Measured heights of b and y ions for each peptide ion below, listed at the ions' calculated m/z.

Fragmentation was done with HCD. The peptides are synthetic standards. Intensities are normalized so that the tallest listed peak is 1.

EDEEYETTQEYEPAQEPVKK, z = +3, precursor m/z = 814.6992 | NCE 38
[147.113,0.12] [y1] [245.077,0.34] [b2]
[275.208,0.29] [y2] [374.119,0.20] [b3]
[448.764,0.15] [y8++] [471.329,0.87] [y4]
[503.162,0.08] [b4] [600.372,0.14] [y5]
[666.225,0.04] [b5] [728.430,0.08] [y6]
[799.467,0.11] [y7] [896.520,1.00] [y8]
[1025.563,0.14] [y9] [1188.626,0.19] [y10]
[1317.668,0.13] [y11] [1546.775,0.03] [y13]

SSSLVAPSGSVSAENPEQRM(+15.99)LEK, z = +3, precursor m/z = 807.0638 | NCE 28
[147.113,0.03] [y1] [175.071,0.03] [b2]
[262.103,0.07] [b3] [276.155,0.02] [y2]
[375.187,0.15] [b4] [474.256,0.10] [b5]
[545.293,0.05] [b6] [645.311,0.01] [y10++]
[724.346,0.02] [y12++] [773.880,0.03] [y13++]
[820.435,0.02] [y6] [845.907,0.04] [y15++]
[889.423,0.04] [y16++] [937.949,1.00] [y17++]
[942.458,0.06] [b19++] [973.468,0.71] [y18++]
[1023.002,0.28] [y19++] [1046.530,0.04] [y8]
[1079.544,0.04] [y20++]

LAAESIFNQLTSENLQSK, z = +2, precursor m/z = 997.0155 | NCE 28
[147.113,0.11] [y1] [185.128,0.32] [b2]
[234.145,0.55] [y2] [256.166,0.35] [b3]
[362.203,0.36] [y3] [385.208,0.27] [b4]
[472.240,0.40] [b5] [475.287,0.23] [y4]
[585.324,0.37] [b6] [589.330,0.34] [y5]
[718.373,0.22] [y6] [732.393,0.10] [b7]
[805.405,0.58] [y7] [906.453,0.99] [y8]
[974.494,0.29] [b9] [1019.537,0.69] [y9]
[1087.578,0.13] [b10] [1147.595,0.34] [y10]
[1261.638,0.94] [y11] [1408.707,1.00] [y12]
[1521.791,0.23] [y13] [1608.823,0.29] [y14]

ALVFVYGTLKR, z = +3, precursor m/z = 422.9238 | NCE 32
[175.119,0.13] [y1] [185.128,0.32] [b2]
[259.176,0.01] [y4++] [284.197,0.03] [b3]
[287.687,0.04] [y5++] [303.214,0.03] [y2]
[369.219,0.21] [y6++] [416.298,0.04] [y3]
[418.753,0.12] [y7++] [492.287,0.11] [y8++]
[517.346,0.07] [y4] [530.334,0.01] [b5]
[541.821,0.03] [y9++] [574.367,0.51] [y5]
[693.397,0.01] [b6] [737.430,1.00] [y6]
[836.499,0.38] [y7] [983.567,0.07] [y8]

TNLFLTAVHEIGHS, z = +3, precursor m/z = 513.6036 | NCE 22
[106.050,0.01] [y1] [216.098,0.62] [b2]
[243.109,0.01] [y2] [300.130,0.02] [y3]
[329.182,0.23] [b3] [340.162,0.03] [y6++]
[389.696,0.02] [y7++] [413.214,0.03] [y4]
[425.214,0.06] [y8++] [475.738,0.30] [y9++]
[476.250,0.14] [b4] [532.280,1.00] [y10++]
[542.257,0.03] [y5] [589.334,0.01] [b5]
[605.814,0.95] [y11++] [662.356,0.88] [y12++]
[679.316,0.05] [y6] [719.378,0.09] [y13++]
[778.384,0.02] [y7] [849.421,0.02] [y8]
[950.469,0.02] [y9] [1063.553,0.01] [y10]

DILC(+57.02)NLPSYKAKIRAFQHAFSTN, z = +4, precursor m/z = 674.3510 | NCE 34
[133.061,0.65] [y1] [229.118,1.00] [b2]
[234.108,0.27] [y2] [321.140,0.09] [y3]
[342.202,0.14] [b3] [468.209,0.05] [y4]
[539.246,0.03] [y5] [594.653,0.01] [y15+++]
[616.276,0.01] [b5] [623.664,0.03] [y16+++]
[656.015,0.14] [y17+++] [676.305,0.05] [y6]
[693.709,0.03] [y18+++] [710.378,0.03] [y12++]
[731.724,0.03] [y19+++] [745.897,0.02] [y13++]
[785.067,0.14] [y20+++] [804.363,0.01] [y7]
[809.944,0.06] [y14++] [822.762,0.09] [y21+++]
[891.476,0.03] [y15++] [934.992,0.04] [y16++]
[983.518,0.44] [y17++] [1040.060,0.04] [y18++]
[1097.082,0.06] [y19++]

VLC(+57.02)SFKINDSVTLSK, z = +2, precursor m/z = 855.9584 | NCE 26
[147.113,0.15] [y1] [213.160,0.09] [b2]
[234.145,0.45] [y2] [347.229,0.23] [y3]
[373.190,0.23] [b3] [448.277,0.28] [y4]
[460.222,0.04] [b4] [582.790,0.04] [b10++]
[607.291,0.15] [b5] [634.377,0.42] [y6]
[669.867,0.06] [y12++] [682.848,0.15] [b12++]
[735.386,0.10] [b6] [749.404,0.05] [y7]
[749.882,1.00] [y13++] [782.906,0.03] [b14++]
[806.424,0.32] [y14++] [848.470,0.34] [b7]
[863.447,0.33] [y8] [962.513,0.06] [b8]
[976.531,0.46] [y9] [1077.540,0.25] [b9]
[1104.626,0.37] [y10] [1251.694,0.16] [y11]
[1263.640,0.16] [b11] [1338.726,0.21] [y12]
[1364.688,0.05] [b12] [1477.772,0.04] [b13]
[1498.757,0.11] [y13]

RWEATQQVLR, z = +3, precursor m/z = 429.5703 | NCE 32
[175.119,0.78] [y1] [236.619,0.05] [b3++]
[288.203,0.59] [y2] [322.661,0.11] [b5++]
[343.188,0.17] [b2] [387.271,0.61] [y3]
[472.230,1.00] [b3] [515.330,0.88] [y4]
[543.267,0.82] [b4] [643.389,0.33] [y5]
[644.315,0.25] [b5] [772.374,0.11] [b6]

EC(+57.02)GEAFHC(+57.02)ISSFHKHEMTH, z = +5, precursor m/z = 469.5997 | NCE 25
[129.066,0.48] [y2++] [156.077,0.21] [y1]
[257.124,0.02] [y2] [290.081,0.03] [b2]
[307.145,0.02] [y7+++] [327.637,0.06] [y5++]
[356.168,0.05] [y8+++] [385.178,0.04] [y9+++]
[388.165,0.04] [y3] [391.684,0.02] [y6++]
[414.189,0.08] [y10+++] [460.214,0.16] [y7++]
[505.227,0.07] [y12+++] [517.208,0.04] [y4]
[533.748,0.08] [y8++] [550.914,0.34] [y13+++]
[577.264,0.17] [y9++] [599.936,0.25] [y14+++]
[620.780,0.30] [y10++] [623.615,1.00] [y15+++]
[654.266,0.11] [y5] [666.630,0.03] [y16+++]
[677.322,0.06] [y11++] [685.637,0.03] [y17+++]
[757.337,0.12] [y12++] [825.867,0.06] [y13++]

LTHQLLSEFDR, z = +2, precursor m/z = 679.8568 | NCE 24
[175.119,0.06] [y1] [215.139,0.02] [b2]
[290.146,0.01] [y2] [352.198,0.13] [b3]
[437.214,0.04] [y3] [480.257,0.12] [b4]
[504.261,0.01] [y8++] [566.257,0.04] [y4]
[572.791,1.00] [y9++] [593.341,0.13] [b5]
[623.315,0.18] [y10++] [653.289,0.18] [y5]
[706.425,0.10] [b6] [766.373,0.19] [y6]
[793.457,0.02] [b7] [879.457,0.21] [y7]
[922.499,0.01] [b8] [1007.516,0.21] [y8]
[1069.568,0.01] [b9] [1144.575,0.04] [y9]
[1184.595,0.02] [b10] [1245.622,0.01] [y10]

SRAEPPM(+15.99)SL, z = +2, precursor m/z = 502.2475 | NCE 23
[132.102,0.08] [y1] [219.134,0.79] [y2]
[244.140,0.02] [b2] [271.140,0.05] [b5++]
[315.178,0.02] [b3] [319.666,0.37] [b6++]
[366.169,0.01] [y3] [393.184,0.87] [b7++]
[436.700,0.60] [b8++] [444.220,0.96] [b4]
[463.222,0.08] [y4] [541.273,0.21] [b5]
[560.275,0.67] [y5] [638.326,0.02] [b6]
[760.355,0.01] [y7] [785.361,1.00] [b7]
[872.393,0.16] [b8]